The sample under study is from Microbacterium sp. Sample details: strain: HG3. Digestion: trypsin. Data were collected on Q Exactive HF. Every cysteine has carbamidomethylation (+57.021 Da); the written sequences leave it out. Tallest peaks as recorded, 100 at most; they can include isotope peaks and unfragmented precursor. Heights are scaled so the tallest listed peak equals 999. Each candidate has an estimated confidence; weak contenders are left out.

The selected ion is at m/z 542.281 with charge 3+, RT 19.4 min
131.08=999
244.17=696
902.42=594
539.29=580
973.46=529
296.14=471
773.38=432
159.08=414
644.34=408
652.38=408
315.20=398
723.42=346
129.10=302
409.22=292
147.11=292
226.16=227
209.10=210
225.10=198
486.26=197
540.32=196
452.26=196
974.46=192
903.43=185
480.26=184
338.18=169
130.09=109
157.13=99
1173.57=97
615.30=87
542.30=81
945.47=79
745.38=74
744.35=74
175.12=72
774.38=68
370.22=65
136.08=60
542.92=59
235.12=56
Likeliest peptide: SATRIDEEALSHAPK
Estimated confidence: 0.99
Also possible: none
Matched intensity: 88%
Bonds covered: 10 of 14
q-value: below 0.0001
Observed mass: 1623.821 Da
Assignments:
* 131.08 = a2
* 244.17 = y2
* 902.42 = b8
* 539.29 = y5
* 973.46 = b9
* 296.14 = internal SHA
* 773.38 = b7
* 159.08 = b2
* 644.34 = b6
* 652.38 = y6
* 315.20 = y3
* 723.42 = y7
* 129.10 = y1-H2O
* 409.22 = internal ALSH
* 147.11 = y1
* 226.16 = y2-H2O
* 209.10 = internal HA
* 225.10 = internal SH
* 452.26 = y4
* 974.46 = b9 isotope
* 903.43 = b8 isotope
* 338.18 = internal LSH
* 130.09 = y1-NH3
* 1173.57 = b11
* 945.47 = a9
* 745.38 = a7
* 774.38 = b7 isotope